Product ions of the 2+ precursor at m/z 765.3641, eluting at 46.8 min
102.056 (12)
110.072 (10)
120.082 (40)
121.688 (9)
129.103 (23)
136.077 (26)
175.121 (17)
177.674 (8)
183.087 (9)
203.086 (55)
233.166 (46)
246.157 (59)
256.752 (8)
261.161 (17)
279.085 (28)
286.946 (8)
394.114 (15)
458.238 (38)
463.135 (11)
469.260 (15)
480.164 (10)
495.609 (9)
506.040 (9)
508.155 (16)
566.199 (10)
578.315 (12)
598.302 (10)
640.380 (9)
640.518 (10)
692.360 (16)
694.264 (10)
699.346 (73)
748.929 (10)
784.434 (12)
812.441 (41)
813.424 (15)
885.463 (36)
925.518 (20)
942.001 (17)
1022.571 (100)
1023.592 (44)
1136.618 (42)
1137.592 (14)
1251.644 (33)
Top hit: M(+15.99)MDNPLITEFFR
Probability: 65%
Could also be: MM(+15.99)DNPLITEFFR (35%)
Protein: Cell fate regulator YlbF, YheA/YmcA/DUF963 family (Controls sporulation, competence, biofilm development) (SAMN02745219_00453, A0A1M6BMU0)
Measured neutral mass: 1528.714 Da
Matched peaks, assuming the first: y1+ = 175.12; y3+ = 469.26; y4+ = 598.30; y5+ = 699.35; y6+ = 812.44; y7+ = 925.52; y8+ = 1022.57; y9+ = 1136.62; y10+ = 1251.64; b2+ = 279.09; b3+ = 394.11; b4+ = 508.16; a4+ = 480.16; imm. E = 102.06; imm. F = 120.08

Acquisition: Taxon: Desulfofundulus sp. TPOSR. Peptides were produced with trypsin as the protease. Data were collected with HCD fragmentation on Orbitrap Exploris 480.